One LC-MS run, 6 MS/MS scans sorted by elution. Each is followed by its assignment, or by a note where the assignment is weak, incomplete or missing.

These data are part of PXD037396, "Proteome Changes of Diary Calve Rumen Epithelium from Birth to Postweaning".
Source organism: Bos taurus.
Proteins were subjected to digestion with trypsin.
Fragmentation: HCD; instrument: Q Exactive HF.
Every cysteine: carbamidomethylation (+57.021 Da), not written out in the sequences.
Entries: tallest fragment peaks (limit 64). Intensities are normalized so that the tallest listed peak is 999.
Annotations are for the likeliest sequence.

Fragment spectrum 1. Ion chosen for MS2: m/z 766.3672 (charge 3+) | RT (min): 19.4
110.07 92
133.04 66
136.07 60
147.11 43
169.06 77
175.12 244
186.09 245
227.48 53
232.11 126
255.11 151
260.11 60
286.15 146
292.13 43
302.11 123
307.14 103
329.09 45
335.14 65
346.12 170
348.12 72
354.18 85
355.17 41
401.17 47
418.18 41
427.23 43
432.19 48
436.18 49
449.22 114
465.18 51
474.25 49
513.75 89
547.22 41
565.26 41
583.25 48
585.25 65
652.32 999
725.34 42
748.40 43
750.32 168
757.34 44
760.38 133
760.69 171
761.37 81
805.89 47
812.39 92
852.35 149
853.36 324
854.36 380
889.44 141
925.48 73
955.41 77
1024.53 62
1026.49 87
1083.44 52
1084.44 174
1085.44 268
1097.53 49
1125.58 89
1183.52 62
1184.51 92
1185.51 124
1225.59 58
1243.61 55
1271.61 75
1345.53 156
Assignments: 110.07 immonium H, 175.12 y1, 436.18 b8-NH3²⁺, 513.75 y8²⁺, 565.26 b11²⁺, 760.38 y6, 760.69 parent-NH3³⁺, 805.89 y15²⁺, 889.44 y7, 1026.49 y8, 1097.53 y9, 1183.52 b12-NH3, 1225.59 y11, 1271.61 b13
Sequences that fit: {"QSAERN[Deamidated]SNLAGAAHEELQQSR": "favoured", "QSAERNSN[Deamidated]LAGAAHEELQQSR": "outside chance"}
Positional isomers that this scan does not fully resolve.

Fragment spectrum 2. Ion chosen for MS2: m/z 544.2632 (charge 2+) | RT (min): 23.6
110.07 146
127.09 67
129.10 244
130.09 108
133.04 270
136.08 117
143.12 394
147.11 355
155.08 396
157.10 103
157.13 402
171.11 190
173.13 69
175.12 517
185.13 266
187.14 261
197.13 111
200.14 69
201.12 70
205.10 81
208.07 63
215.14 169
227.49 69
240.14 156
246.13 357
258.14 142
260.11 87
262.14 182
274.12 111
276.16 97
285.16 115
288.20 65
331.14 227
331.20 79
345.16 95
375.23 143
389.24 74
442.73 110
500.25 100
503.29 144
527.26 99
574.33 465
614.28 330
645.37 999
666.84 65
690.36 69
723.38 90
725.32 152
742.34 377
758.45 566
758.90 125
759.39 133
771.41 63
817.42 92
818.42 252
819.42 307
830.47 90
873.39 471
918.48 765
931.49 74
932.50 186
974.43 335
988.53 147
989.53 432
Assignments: 175.12 y1, 187.14 a2, 197.13 b2-H2O, 215.14 b2, 500.25 y4, 614.28 y5, 725.32 y6-NH3, 742.34 y6, 873.39 y7, 974.43 y8
Sequences that fit: {"LTMQNLN[Ammonia-loss]DR": "outside chance", "ITMQNLN[Ammonia-loss]DR": "outside chance", "LTMQN[Ammonia-loss]LNDR": "outside chance"}

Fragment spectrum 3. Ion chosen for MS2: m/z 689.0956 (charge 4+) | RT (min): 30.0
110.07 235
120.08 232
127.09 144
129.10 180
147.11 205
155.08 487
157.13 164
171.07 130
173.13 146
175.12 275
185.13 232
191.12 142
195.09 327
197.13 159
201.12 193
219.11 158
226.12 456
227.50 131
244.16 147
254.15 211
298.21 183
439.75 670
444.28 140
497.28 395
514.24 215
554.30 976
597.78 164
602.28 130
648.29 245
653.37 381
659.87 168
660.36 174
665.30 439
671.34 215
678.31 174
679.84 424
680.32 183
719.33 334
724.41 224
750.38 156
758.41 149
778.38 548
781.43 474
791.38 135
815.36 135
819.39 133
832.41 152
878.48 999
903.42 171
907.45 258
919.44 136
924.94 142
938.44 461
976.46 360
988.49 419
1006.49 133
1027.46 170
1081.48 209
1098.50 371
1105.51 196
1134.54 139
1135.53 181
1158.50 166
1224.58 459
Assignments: 110.07 immonium H, 127.09 internal PG-CO, 155.08 internal PG, 157.13 internal LA-CO, 175.12 y1, 185.13 internal LA, 195.09 b2, 226.12 internal GAP, 254.15 internal VGP, 439.75 y10²⁺, 497.28 y5, 554.30 y6, 653.37 y7, 665.30 b7, 724.41 y8, 778.38 b8, 781.43 y9, 819.39 y18²⁺, 878.48 y10, 938.44 b20²⁺, 988.49 y22²⁺
Sequences that fit: {"GHN[Deamidated]GLQGLPGLAGHHGDQGAPGAVGPAGPR": "favoured"}

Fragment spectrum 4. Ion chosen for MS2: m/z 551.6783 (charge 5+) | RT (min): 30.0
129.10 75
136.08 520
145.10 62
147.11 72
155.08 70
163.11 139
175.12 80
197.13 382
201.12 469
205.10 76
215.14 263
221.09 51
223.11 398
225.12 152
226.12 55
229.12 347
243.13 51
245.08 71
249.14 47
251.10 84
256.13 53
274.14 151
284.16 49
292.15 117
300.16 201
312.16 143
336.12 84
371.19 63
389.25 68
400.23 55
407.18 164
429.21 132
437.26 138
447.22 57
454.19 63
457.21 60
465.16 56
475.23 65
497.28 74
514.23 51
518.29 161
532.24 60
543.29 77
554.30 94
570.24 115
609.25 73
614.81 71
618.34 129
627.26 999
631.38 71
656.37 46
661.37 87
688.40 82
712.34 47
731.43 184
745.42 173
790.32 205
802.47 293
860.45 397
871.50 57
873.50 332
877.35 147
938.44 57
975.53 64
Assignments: 175.12 y1, 249.14 y5²⁺, 400.23 y4, 429.21 b9-H2O²⁺, 497.28 y5, 554.30 y6, 938.44 b20²⁺
Sequences that fit: {"GHN[Deamidated]GLQGLPGLAGHHGDQGAPGAVGPAGPR isolated at M+1": "outside chance"}

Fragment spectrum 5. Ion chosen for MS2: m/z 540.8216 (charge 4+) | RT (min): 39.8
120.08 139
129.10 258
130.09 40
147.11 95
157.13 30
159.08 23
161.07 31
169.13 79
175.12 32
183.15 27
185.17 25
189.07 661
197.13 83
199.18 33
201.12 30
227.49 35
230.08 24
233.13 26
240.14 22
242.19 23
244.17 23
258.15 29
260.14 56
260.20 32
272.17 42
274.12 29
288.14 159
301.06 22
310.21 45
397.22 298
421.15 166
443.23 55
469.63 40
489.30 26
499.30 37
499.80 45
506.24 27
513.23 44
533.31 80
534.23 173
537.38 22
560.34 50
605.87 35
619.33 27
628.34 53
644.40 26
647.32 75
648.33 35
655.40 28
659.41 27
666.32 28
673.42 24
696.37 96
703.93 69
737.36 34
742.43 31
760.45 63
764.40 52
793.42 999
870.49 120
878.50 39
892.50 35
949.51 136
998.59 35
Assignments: 129.10 y1-H2O, 130.09 y1-NH3, 147.11 y1, 258.15 y2-H2O, 469.63 y13³⁺, 499.80 y9²⁺, 513.23 b6, 605.87 y11²⁺, 644.40 y6, 655.40 y12²⁺, 703.93 y13²⁺, 870.49 y8, 998.59 y9
Sequences that fit: {"GGSDT[Dehydrated]LIKPVLVKPEGVLVEK": "outside chance", "GGS[Dehydrated]DTLIKPVLVKPEGVLVEK": "outside chance", "GGSD[Dehydrated]TLIKPVLVKPEGVLVEK": "outside chance"}
Positional isomers that this scan does not fully resolve.

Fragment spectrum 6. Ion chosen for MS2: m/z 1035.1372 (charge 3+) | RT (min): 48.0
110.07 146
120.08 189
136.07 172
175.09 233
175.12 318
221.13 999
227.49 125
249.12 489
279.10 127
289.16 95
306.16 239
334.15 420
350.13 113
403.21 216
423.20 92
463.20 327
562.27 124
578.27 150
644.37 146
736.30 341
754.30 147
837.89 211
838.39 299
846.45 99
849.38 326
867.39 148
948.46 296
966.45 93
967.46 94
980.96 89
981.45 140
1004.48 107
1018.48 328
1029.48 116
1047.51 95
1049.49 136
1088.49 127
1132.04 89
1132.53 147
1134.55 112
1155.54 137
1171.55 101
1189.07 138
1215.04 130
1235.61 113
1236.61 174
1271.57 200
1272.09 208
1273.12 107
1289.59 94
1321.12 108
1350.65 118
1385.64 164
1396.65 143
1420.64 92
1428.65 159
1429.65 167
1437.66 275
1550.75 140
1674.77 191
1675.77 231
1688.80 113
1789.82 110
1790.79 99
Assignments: 110.07 immonium H, 120.08 immonium F, 136.07 immonium Y, 175.12 y1, 221.13 a2, 249.12 b2, 279.10 internal YD, 289.16 y2, 403.21 y3, 736.30 y6, 849.38 y7, 948.46 y8, 1029.48 parent-NH3³⁺, 1047.51 y9, 1088.49 y19-NH3²⁺, 1132.53 y20²⁺, 1134.55 y10, 1189.07 y21²⁺, 1235.61 y11, 1350.65 y12, 1420.64 y13-NH3, 1437.66 y13, 1550.75 y14
Sequences that fit: {"TFYDAELAQM[Oxidation]Q[Deamidated]THISDTSVVLSMDNNR": "uncertain", "TFYDAELAQ[Deamidated]M[Oxidation]QTHISDTSVVLSMDNNR": "outside chance", "TFYDAELAQM[Oxidation]QTHISDTSVVLSMDNNR isolated at M+1": "outside chance"}